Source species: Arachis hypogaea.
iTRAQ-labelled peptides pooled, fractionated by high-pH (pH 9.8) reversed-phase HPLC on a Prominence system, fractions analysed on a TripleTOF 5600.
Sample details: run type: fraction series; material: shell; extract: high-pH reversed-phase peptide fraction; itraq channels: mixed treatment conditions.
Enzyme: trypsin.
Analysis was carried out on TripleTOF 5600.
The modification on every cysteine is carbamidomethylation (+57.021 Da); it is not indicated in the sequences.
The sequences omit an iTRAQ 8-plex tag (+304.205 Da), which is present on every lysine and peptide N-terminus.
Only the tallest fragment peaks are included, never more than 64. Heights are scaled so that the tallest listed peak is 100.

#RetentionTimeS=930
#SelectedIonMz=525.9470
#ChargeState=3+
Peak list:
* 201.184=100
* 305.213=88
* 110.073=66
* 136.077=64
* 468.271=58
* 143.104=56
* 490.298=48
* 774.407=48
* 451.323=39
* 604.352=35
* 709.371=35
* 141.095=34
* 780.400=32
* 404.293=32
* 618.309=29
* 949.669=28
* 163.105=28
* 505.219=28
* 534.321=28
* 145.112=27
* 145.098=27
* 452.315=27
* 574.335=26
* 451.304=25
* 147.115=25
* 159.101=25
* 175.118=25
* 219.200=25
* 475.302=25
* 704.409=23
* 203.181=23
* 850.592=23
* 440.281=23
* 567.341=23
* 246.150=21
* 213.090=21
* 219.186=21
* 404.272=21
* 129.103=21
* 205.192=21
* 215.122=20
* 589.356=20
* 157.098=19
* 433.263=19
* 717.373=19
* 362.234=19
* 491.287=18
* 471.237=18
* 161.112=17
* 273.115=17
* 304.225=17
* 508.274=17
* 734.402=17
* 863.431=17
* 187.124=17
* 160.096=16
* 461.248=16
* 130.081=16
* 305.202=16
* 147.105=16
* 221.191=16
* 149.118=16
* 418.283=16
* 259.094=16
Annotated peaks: 175.118 y1+ +R, 246.150 y2+ +A, 709.371 y6+, 780.400 y7+ +A, 468.271 b1+ +Y, 567.341 b2+ +V, 440.281 a1+, 136.077 immonium Y, 305.213 tag ion
Proposed peptide: YVTQANSYVAR
ID confidence: high
Modified residues: only the fixed ones | Elemental formula: C63[13C]7H110N19[15N]O21 | Calculated mass: 1574.8360 Da | Precursor mass error: -10.6 ppm | Share of listed intensity explained: 21% | Backbone bonds with an ion: 6 of 10 | Neutral mass: 1574.819 Da | Residues whose order the peaks leave open: T3-Q4, N6-V9